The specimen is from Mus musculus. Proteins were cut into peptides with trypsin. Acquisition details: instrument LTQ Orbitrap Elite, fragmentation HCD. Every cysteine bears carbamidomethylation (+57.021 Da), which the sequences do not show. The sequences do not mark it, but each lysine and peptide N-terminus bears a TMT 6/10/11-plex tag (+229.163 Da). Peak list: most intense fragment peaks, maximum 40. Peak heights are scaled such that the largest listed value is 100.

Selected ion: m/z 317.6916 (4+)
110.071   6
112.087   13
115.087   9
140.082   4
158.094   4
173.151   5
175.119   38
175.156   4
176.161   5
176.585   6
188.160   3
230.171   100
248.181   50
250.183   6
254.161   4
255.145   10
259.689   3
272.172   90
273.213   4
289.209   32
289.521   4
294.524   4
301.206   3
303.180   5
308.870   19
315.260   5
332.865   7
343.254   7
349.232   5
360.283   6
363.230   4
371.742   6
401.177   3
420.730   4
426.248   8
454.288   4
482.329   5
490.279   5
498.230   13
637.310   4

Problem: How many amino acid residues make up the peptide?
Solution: Length: 8 residues.

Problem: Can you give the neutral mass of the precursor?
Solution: 1266.737 Da, from (m/z − 1.00728) × 4.

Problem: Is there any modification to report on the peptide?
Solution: No, none to report.

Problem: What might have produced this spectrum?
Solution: LRPERDPR, 0.99

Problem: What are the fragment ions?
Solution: 175.119 y1, 272.172 y2, 343.254 b1, 250.183 b2^2, 363.230 b4^2, 294.524 b5^3, 332.865 b6^3, 158.094 y1-NH3, 254.161 y2-H2O, 255.145 y2-NH3, 482.329 b2-NH3, 490.279 b6-NH3^2, 315.260 a1, 401.177 ERD internal, 498.230 PERD internal, 112.087 Imm-R-NH3, 230.171 tag ion

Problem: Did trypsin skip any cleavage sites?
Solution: The sequence shows 1: after R5.

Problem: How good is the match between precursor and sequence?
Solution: Since the calculated m/z is 317.6913, the error works out to +1.1 ppm.

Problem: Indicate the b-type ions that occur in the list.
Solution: b1, b2, b4, b5 and b6.

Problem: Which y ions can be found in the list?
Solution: y1 and y2.